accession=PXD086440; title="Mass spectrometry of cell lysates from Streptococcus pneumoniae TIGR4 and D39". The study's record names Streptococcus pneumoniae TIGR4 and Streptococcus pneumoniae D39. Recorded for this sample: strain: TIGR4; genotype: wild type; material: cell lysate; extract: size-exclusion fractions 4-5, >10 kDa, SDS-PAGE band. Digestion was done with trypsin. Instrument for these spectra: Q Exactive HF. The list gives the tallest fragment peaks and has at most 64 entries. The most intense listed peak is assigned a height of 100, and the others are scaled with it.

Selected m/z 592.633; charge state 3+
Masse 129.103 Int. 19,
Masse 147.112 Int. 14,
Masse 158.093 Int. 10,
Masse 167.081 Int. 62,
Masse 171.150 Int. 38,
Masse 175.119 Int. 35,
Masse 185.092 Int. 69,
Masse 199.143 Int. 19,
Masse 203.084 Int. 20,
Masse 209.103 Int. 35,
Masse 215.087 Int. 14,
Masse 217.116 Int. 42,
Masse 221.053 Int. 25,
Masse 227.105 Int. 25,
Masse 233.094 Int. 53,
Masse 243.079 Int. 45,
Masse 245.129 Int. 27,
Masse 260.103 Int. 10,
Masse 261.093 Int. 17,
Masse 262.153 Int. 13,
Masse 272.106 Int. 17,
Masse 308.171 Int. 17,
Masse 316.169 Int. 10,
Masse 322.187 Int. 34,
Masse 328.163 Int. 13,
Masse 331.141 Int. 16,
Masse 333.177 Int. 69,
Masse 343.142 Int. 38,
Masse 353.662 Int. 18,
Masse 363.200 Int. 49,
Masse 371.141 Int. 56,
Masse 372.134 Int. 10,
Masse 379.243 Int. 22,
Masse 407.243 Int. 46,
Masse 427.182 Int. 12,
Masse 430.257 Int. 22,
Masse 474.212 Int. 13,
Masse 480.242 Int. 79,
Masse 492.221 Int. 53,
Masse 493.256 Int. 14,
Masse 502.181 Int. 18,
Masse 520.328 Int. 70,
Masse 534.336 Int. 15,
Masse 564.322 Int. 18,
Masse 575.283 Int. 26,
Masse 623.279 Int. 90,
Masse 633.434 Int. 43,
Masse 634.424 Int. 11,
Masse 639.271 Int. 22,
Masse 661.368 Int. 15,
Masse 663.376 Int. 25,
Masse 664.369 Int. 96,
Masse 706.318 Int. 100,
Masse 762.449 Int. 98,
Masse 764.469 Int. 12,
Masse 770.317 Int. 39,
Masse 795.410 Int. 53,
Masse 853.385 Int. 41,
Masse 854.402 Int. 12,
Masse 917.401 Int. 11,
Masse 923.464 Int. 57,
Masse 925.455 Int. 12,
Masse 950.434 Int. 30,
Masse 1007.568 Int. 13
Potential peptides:
#1 VVAHLIEPFM[Oxidation]METSR (moderate, 75%)
#2 VVAHLIEPFMM[Oxidation]ETSR (very weak, 25%)
Source protein: Methionine--tRNA ligase (metG, P67580)
Location: 467-481
Observed mass: 1774.877 Da
Peaks accounted for for the first candidate:
158.093 → y1-NH3+
171.150 → a2+
175.119 → y1+
199.143 → b2+
262.153 → y2+
308.171 → int(VAH)
322.187 → int(AHL)
363.200 → y3+
407.243 → b4+
430.257 → b8++
520.328 → b5+
623.279 → y5+
706.318 → y6-CH4SO+
762.449 → b7+
770.317 → y6+
853.385 → y7-CH4SO+
917.401 → y7+
Probable second peptide in the scan: EMGAMALFGEK, 2+, precursor 592.28. Ions: y1+ 147.112, b2+ 261.093, y3+ 333.177, y6+ 664.369, y7+ 795.410, y9+ 923.464